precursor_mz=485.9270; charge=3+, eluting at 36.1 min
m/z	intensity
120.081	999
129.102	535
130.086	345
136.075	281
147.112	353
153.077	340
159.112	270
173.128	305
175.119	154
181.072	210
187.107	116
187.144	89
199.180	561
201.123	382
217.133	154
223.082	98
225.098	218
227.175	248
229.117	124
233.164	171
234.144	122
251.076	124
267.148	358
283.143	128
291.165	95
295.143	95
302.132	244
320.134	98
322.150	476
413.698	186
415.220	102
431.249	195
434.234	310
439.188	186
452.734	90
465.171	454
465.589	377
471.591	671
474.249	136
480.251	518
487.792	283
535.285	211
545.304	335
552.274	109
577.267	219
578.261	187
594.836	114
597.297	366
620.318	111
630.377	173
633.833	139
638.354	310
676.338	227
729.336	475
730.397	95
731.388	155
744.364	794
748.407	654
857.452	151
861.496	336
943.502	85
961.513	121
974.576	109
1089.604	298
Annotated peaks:
147.112: y1
234.144: y2
291.165: y3
535.285: y5
748.407: y7
861.496: y8
431.249: y8^2
974.576: y9
487.792: y9^2
1089.604: y10
545.304: y10^2
594.836: y11^2
638.354: y12^2
181.072: b1
129.102: y1-H2O
130.086: y1-NH3
730.397: y7-H2O
731.388: y7-NH3
577.267: b5-H2O
452.734: b8-NH3^2
153.077: a1
480.251: parent-NH3^3
302.132: int SVD
415.220: int SVDL
120.081: imm(F)
Proposed sequence: [+43.0058]-HSVDLIGRPFGSK 99%
Modifications: carbamylation on the N-terminus
Error: -2.6 ppm
Measured neutral mass: 1454.759 Da
Further peaks fit a co-eluting peptide: LLFYATSR [z=2] - y1 175.119, b2 227.175, y4 434.234, y5 597.297, y6 744.364, y7 857.452

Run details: Sample organism: Homo sapiens. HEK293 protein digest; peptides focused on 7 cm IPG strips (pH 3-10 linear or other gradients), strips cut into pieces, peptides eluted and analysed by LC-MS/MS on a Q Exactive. Sample details: run type: fraction series; strain: HEK293; material: cells; dose: 1 mg peptide; fraction: 06. The enzyme used for digestion was trypsin. Fragmentation technique: HCD.